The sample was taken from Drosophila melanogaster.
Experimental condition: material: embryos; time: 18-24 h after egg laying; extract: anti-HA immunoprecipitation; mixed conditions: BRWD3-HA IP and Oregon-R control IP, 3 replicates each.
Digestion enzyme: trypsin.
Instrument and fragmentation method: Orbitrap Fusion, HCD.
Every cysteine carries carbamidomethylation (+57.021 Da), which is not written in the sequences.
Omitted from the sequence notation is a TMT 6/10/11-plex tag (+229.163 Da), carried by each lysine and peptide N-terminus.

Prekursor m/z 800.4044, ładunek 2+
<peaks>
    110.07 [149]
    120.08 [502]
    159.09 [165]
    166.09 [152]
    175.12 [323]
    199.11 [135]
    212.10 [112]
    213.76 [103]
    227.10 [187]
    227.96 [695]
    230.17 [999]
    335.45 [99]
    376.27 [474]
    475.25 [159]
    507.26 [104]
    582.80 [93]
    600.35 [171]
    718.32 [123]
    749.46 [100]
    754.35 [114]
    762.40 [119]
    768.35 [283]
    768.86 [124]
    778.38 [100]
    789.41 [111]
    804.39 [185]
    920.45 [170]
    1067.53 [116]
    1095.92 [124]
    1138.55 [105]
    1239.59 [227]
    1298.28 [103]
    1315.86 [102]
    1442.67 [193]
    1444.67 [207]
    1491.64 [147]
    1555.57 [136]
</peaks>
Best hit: MNVNTMFATWR - very strong
Formula: C68[13C]4H111N18[15N]O18S2
Theoretical neutral mass: 1598.7900 Da
Explained intensity: 38%
Cleavages seen: 7 of 10
From protein: Large ribosomal subunit protein uL16m (mRpL16, O46082)
Species: Drosophila melanogaster
Measured neutral mass: 1598.794 Da
Stretches of unproven order: M1-N2, V3-T5
Ions assigned:
<peaks>
    110.07 [149] none
    120.08 [502] immonium F
    159.09 [165] immonium W
    166.09 [152] none
    175.12 [323] y1
    199.11 [135] none
    212.10 [112] none
    213.76 [103] none
    227.10 [187] none
    227.96 [695] none
    230.17 [999] whole tag
    335.45 [99] none
    376.27 [474] none
    475.25 [159] b2
    507.26 [104] none
    582.80 [93] none
    600.35 [171] none
    718.32 [123] none
    749.46 [100] none
    754.35 [114] none
    762.40 [119] none
    768.35 [283] none
    768.86 [124] none
    778.38 [100] none
    789.41 [111] b5
    804.39 [185] none
    920.45 [170] b6
    1067.53 [116] b7
    1095.92 [124] none
    1138.55 [105] b8
    1239.59 [227] b9
    1298.28 [103] none
    1315.86 [102] none
    1442.67 [193] none
    1444.67 [207] none
    1491.64 [147] none
    1555.57 [136] none
</peaks>